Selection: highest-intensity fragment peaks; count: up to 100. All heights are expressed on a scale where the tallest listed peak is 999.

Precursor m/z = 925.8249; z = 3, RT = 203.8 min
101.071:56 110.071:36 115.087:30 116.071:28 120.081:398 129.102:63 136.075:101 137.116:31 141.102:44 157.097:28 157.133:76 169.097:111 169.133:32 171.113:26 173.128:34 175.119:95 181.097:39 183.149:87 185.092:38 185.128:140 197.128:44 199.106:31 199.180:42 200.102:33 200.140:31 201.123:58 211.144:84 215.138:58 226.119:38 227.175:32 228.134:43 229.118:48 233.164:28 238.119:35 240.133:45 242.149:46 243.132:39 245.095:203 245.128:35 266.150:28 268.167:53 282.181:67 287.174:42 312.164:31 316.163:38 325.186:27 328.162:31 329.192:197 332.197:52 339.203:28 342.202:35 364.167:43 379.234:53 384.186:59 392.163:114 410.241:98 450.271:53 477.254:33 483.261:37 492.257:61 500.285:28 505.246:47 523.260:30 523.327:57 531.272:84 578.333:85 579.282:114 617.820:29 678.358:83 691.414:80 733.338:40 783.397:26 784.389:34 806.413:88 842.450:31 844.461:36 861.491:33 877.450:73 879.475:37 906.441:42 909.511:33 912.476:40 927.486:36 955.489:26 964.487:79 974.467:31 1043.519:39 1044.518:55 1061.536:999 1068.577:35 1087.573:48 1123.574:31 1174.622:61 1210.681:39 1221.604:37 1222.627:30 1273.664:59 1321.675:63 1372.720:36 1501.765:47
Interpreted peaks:
ion	m/z
immonium Q	101.071
immonium F	120.081
immonium Y	136.075
internal PA-CO	141.102
internal PS-CO	157.097
a2	157.133
internal PA	169.097
internal TP-CO	171.113
internal IS-CO	173.128
y1	175.119
internal TP-H2O	181.097
internal PL-CO	183.149
internal PS	185.092
b2	185.128
internal TP	199.106
internal AQ	200.102
internal QV-CO	200.140
internal IS	201.123
internal PL	211.144
internal QV	228.134
y4-NH3²⁺	238.119
internal QI	242.149
internal PM(+15.99)	245.095
internal FP	245.128
internal PAP	266.150
internal APL	282.181
y3-NH3	312.164
internal FPA	316.163
y3	329.192
b3	332.197
internal PAPL	379.234
internal PSAQ	384.186
internal PM(+15.99)F	392.163
internal PLAQ	410.241
internal PAPLA	450.271
y4	492.257
b5	500.285
internal PM(+15.99)FL	505.246
internal PLAQI	523.327
y10²⁺	531.272
internal PAPLAQ	578.333
y5	579.282
y6	678.358
y14²⁺	783.397
y7	806.413
y8	877.450
b9	909.511
y9	964.487
y10-H2O	1043.519
y10-NH3	1044.518
y10	1061.536
y11	1174.622
b12	1210.681
y23²⁺	1222.627
y12	1321.675
Possible identities:
1. ALFPAPLAQISTPM(+15.99)FLPSAQVSYPGR, 99%
Mass error: +2.3 ppm
Explained intensity: 73%
Protein: RING finger protein 214 (RNF214, Q8ND24)
Residues: 622-647
Taxon: Homo sapiens
Neutral mass: 2774.453 Da

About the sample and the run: In terms of species, the sample is from Homo sapiens. Recorded for this sample: material: breast tumour tissue (FFPE) spiked with super-SILAC mix. Enzymatic digestion was performed using trypsin. Ion dissociation was performed by HCD.